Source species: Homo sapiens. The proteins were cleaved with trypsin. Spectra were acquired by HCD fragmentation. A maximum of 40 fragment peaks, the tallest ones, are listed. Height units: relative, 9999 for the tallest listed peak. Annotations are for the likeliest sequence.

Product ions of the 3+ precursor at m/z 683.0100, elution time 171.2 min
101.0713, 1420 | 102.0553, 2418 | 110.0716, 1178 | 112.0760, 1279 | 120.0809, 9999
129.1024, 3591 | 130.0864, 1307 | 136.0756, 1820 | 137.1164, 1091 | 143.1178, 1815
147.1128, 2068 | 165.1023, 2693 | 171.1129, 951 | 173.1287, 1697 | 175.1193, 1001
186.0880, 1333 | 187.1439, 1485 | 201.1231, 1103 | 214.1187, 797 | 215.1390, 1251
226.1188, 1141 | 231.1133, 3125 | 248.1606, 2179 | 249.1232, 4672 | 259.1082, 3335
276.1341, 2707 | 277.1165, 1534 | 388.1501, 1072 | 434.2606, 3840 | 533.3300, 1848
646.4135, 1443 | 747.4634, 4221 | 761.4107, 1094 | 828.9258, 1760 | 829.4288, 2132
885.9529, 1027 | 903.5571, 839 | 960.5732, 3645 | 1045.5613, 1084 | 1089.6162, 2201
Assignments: 101.0713 is immonium Q | 102.0553 is immonium E | 120.0809 is immonium F | 129.1024 is y1-H2O | 130.0864 is y1-NH3 | 147.1128 is y1 | 259.1082 is b2-NH3 | 276.1341 is b2 | 761.4107 is y6 | 828.9258 is y15++ | 829.4288 is y15++ isotope | 885.9529 is y16++ | 1045.5613 is y9
ID: FQNPQTEGVNAVEDEIKK via the M+1 peak - 90%
Mods: none | Species: Homo sapiens | Measured neutral mass: 2046.008 Da (M+1 peak) | Residues whose order the peaks leave open: F1-Q2, P4-V9, N10-V12, E13-K17